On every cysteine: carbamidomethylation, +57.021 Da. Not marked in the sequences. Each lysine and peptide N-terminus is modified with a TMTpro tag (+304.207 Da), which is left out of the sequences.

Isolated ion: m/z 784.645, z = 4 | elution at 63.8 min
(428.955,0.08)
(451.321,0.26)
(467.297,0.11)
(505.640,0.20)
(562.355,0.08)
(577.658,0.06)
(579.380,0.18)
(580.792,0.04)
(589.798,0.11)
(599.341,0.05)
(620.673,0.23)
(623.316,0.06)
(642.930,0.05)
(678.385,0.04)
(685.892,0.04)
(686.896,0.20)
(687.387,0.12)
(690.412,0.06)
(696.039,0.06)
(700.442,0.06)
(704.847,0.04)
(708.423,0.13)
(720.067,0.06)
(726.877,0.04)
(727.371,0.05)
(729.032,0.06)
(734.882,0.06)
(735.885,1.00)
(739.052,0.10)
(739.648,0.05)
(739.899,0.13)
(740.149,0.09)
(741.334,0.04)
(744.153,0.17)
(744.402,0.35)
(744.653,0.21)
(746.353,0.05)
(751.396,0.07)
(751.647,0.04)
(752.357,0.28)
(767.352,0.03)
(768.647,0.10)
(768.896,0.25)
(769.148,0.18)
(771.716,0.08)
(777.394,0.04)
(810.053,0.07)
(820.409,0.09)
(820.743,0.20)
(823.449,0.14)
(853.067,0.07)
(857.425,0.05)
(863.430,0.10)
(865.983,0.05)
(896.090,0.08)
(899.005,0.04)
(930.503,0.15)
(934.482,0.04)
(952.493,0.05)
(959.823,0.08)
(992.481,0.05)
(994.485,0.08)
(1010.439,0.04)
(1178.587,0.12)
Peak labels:
* 451.321 = y1
* 579.380 = y2
* 708.423 = y3
* 823.449 = y4
* 952.493 = y5
* 1178.587 = y7
* 589.798 = y7(2+)
* 642.930 = b3(2+)
* 428.955 = b3(3+)
* 700.442 = b4(2+)
* 467.297 = b4(3+)
* 505.640 = b5(3+)
* 771.716 = b11(3+)
* 810.053 = b12(3+)
* 853.067 = b13(3+)
* 562.355 = y2-NH3
* 690.412 = y3-H2O
* 934.482 = y5-H2O
* 580.792 = y7-H2O(2+)
* 865.983 = b7-H3PO4(2+)
* 930.503 = b8-H3PO4(2+)
* 768.647 = parent-CH4SO(4+)
* 768.896 = parent-CH4SO(4+) 13C
* 769.148 = parent-CH4SO(4+) 13C2
Sequence: KKDDDM[+15.9949]S[+79.9663]EPEEDEQK
Conf.: 99%
Formula: C104[13C]28H216N23[15N]8O50PS | Share of listed intensity explained: 36% | Bond coverage: 9 of 14 | Precursor neutral mass: 3134.551 Da | Stretches of unproven order: K1-D3, M6-E8, P9-E10

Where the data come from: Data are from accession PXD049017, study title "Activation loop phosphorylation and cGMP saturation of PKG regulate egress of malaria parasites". Sample organism: Plasmodium falciparum 3D7. Conditions of this sample: strain: 3D7; material: schizonts; treatment: compound 2 for 2 h then washout for 15 min; extract: phosphopeptides (SMOAC TiO2 and Fe-NTA), high pH reversed-phase fraction; tmt mix: PKG-GFP control, pkg T695A and pkg T695E lines (rapamycin treated), 3 biological x 2 technical replicates; fraction: 4. The proteins underwent trypsin digestion. Acquired on Orbitrap Eclipse with CID.